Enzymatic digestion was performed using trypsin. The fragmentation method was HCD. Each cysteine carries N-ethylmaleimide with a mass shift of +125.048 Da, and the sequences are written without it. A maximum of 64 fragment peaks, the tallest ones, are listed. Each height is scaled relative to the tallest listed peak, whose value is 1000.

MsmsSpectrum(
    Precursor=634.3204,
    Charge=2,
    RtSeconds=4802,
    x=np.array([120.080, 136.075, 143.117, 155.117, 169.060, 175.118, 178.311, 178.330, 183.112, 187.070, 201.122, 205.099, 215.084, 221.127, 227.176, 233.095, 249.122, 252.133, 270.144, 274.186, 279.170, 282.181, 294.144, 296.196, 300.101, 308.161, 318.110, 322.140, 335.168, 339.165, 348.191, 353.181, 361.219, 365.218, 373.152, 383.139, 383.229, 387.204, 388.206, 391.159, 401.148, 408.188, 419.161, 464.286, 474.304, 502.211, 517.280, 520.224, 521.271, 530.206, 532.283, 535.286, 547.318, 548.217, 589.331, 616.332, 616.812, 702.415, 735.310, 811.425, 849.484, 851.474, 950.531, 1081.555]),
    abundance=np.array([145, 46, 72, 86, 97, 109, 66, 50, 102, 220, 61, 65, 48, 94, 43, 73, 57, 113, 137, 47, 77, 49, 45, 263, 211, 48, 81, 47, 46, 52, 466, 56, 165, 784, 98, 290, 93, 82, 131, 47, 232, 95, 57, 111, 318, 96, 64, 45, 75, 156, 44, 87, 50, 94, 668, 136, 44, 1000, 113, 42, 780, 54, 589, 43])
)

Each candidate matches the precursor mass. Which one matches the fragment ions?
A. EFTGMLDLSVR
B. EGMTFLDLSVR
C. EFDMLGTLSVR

B fits best. The matched b and y ions number 6 for A, 12 for B and 4 for C.

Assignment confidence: 0.99
Ions assigned: y1 175.118; y2 274.186; y3 361.219; y4 474.304; y5 589.331; y6 702.415; y7 849.484; y8 950.531; y9 1081.555; b2 187.070; b3 318.110; b4 419.161; y9-18(2+) 532.283; b2-18 169.060; b3-18 300.101; b4-18 401.148; b5-18 548.217; int. LS-18 183.112; int. LS 201.122; int. MT-28 205.099; int. MT-18 215.084; int. TF-28 221.127; int. MT 233.095; int. TF 249.122; imm. F 120.080